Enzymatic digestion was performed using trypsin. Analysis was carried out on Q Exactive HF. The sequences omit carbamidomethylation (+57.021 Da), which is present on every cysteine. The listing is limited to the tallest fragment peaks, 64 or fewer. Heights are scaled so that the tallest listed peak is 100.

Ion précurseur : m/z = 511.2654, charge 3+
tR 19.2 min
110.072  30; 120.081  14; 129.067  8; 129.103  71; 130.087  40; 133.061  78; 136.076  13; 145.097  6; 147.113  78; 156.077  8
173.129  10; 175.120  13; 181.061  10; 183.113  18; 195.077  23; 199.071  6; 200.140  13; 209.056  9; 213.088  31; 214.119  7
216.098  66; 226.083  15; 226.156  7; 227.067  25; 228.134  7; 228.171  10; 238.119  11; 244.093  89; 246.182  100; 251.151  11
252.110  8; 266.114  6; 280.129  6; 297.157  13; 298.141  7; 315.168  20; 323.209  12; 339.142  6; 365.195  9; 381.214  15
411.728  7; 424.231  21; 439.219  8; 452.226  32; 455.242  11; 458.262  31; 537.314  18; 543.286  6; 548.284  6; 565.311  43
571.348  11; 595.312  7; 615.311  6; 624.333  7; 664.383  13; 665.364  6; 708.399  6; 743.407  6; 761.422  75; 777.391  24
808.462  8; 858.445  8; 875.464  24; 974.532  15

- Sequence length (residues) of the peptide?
  13 amino acid residues.

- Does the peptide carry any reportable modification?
  Nope.

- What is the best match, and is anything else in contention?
  DQVSQVNPPKYEK, 99%

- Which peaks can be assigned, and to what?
  - 129.10: y(1)-H2O+
- 130.09: y(1)-NH3+
- 136.08: imm(Y)
- 147.11: y(1)+
- 216.10: a(2)+
- 226.08: b(2)-H2O+
- 227.07: b(2)-NH3+
- 244.09: b(2)+
- 315.17: a(3)+
- 323.21: int(PPK)
- 381.21: y(6)++
- 439.22: y(3)+
- 543.29: y(9)-NH3++
- 595.31: y(10)++
- 615.31: int(PPKYE)
- 743.41: y(6)-H2O+
- 761.42: y(6)+
- 858.45: y(7)-NH3+
- 875.46: y(7)+
- 974.53: y(8)+
Another precursor seems to contribute: LSNHLPDVK (2+, m/z 511.79): y(2)+ 246.18, b(4)+ 452.23, y(4)+ 458.26, b(5)+ 565.31, y(5)+ 571.35, b(7)+ 777.39